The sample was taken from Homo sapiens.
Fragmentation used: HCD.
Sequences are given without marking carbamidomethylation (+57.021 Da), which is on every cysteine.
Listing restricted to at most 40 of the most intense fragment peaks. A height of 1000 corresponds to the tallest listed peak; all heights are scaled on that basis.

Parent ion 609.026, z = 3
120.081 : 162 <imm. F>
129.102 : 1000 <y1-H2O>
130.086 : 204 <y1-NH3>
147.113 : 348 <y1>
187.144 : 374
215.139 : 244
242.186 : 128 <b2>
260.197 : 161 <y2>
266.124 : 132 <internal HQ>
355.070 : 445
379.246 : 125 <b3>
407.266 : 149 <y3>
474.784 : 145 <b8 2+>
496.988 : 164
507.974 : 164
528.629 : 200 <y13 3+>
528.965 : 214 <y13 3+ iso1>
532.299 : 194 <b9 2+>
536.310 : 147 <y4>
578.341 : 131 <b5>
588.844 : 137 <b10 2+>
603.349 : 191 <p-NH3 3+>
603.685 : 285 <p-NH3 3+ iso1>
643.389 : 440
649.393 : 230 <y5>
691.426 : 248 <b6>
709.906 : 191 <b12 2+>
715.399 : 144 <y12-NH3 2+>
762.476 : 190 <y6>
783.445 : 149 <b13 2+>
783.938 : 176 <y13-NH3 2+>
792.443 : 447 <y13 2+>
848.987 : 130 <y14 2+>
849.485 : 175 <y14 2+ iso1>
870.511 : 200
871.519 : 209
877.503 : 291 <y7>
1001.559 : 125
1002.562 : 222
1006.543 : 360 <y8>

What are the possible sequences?
- KIHQALKEDILEFIK | high, 99%